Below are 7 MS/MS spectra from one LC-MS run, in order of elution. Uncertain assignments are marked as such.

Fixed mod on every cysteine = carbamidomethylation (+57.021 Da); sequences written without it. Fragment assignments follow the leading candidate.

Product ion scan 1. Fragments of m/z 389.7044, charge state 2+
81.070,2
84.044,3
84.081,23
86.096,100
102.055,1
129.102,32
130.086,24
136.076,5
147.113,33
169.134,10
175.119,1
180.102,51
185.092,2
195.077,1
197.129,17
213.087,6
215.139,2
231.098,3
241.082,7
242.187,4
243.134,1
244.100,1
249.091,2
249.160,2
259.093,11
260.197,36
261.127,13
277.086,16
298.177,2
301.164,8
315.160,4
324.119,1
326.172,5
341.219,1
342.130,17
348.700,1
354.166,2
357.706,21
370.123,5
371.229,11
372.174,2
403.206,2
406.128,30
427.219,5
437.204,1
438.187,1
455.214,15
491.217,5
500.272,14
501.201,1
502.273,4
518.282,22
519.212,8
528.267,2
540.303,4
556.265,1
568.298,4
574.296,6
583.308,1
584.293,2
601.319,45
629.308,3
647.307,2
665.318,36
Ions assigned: no ion series assigned
Leading candidate: no reliable match

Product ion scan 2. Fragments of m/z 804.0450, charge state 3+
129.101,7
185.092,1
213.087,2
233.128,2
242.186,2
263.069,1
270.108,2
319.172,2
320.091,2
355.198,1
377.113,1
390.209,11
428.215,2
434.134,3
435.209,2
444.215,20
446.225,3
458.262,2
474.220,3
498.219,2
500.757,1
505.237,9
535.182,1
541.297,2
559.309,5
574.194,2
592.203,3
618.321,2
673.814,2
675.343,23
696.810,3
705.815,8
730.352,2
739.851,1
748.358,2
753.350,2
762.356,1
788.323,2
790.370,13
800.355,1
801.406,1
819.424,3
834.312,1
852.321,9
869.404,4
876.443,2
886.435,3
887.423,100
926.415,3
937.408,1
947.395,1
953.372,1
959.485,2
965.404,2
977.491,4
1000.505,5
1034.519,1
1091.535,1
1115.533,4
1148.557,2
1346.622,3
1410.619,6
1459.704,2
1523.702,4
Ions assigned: y3+ 319.172, y4+ 390.209, y5+ 505.237, y6+ 618.321, y7+ 675.343, y9+ 886.435, b2+ 242.186, b4+ 458.262, b5+ 559.309, b7+ 819.424, b8+ 876.443, b9+ 977.491, b10+ 1034.519, b11+ 1091.535, b12+ 1148.557, b14+ 1410.619, b14++ 705.815, b15+ 1523.702, b15++ 762.356, y9-NH3+ 869.404, y9-NH3++ 435.209, b5-H2O+ 541.297, b7-H2O+ 801.406, b9-H2O+ 959.485, b14-CH4SO+ 1346.622, b14-H2O++ 696.810, b15-CH4SO+ 1459.704, b15-H2O++ 753.350, int. M(+15.99)D 263.069, int. GM(+15.99)D 320.091, int. GGM(+15.99)D 377.113, int. KTDT 446.225
Leading candidate: IKTDTPYGTGGGM(+15.99)DLPNGLDASGR at M+1 (90%)
Molecular formula: C100H161N29O38S

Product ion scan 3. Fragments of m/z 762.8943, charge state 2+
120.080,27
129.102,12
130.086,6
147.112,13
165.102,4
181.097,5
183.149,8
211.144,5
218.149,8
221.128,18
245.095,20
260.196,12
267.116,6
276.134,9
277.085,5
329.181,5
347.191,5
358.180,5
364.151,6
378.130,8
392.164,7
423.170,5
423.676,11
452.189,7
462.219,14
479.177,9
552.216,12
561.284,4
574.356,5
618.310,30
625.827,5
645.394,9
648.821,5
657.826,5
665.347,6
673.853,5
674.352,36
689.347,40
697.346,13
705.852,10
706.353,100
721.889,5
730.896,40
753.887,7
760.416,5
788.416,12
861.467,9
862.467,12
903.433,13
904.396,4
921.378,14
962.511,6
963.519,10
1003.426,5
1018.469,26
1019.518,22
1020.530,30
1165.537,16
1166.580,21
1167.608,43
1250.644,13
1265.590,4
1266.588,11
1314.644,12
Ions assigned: no ion series assigned
Leading candidate: none found
Seems to contain ions of: FQM(+15.99)EPNTGVTFDDVAGVDEAK (3+), giving y1+ 147.112, y2+ 218.149, b2+ 276.134, y3+ 347.191, b3+ 423.170, y4+ 462.219, b4+ 552.216, y5+ 561.284, y6+ 618.310, y7+ 689.347, y8+ 788.416, b8+ 921.378, y10+ 1018.469, y11+ 1165.537, y12+ 1266.588

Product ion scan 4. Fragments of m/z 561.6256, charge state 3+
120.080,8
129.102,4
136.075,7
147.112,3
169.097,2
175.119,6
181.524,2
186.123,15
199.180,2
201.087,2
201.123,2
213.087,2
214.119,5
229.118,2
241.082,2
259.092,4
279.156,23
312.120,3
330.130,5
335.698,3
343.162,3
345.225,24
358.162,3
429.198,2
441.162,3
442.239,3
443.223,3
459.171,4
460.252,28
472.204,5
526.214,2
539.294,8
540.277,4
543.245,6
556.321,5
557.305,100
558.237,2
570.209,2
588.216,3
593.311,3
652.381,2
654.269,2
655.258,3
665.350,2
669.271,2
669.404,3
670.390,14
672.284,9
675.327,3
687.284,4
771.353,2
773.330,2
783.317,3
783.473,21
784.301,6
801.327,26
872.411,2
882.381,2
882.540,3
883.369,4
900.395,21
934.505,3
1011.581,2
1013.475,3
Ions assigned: no ion series assigned
Leading candidate: no confident match

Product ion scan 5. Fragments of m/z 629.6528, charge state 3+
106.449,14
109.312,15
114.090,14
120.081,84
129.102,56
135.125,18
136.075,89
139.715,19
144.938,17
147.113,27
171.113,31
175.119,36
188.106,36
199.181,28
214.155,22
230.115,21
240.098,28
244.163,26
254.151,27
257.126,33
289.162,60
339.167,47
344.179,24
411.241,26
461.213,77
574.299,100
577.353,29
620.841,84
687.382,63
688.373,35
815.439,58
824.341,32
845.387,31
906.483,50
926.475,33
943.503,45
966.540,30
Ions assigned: no ion series assigned
Leading candidate: unassigned

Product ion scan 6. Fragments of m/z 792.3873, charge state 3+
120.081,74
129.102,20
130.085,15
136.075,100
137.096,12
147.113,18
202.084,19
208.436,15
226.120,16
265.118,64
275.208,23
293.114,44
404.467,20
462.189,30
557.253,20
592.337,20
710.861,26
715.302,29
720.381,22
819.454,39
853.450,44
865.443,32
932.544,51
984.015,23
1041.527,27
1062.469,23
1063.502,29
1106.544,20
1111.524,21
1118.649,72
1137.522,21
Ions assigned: no ion series assigned
Leading candidate: no peptide assigned

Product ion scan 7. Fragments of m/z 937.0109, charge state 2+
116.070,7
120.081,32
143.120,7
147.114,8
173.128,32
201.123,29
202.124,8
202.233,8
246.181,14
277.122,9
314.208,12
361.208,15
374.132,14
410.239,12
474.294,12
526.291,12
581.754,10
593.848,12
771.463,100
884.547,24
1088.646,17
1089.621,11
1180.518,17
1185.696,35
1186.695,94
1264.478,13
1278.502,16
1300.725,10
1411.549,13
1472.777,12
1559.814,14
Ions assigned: no ion series assigned
Leading candidate: none found
Seems to contain ions of: SIISGDNPGFIPSILDVK (2+), giving y1+ 147.114, b2+ 201.123, y2+ 246.181, b3+ 314.208, y3+ 361.208, y4+ 474.294, y7+ 771.463, y8+ 884.547, y11+ 1185.696

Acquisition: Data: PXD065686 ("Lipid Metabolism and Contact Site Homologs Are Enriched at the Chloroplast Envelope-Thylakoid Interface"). The sample originates from Lathyrus oleraceus. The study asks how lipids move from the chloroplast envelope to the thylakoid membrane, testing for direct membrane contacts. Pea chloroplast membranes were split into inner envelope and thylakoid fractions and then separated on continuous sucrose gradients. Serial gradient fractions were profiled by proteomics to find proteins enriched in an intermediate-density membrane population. Recorded for this sample: material: chloroplast membrane fraction; extract: sucrose gradient membrane fraction, in-gel tryptic digest. Digestion of the proteins employed trypsin. The instrument in this experiment was Orbitrap Eclipse.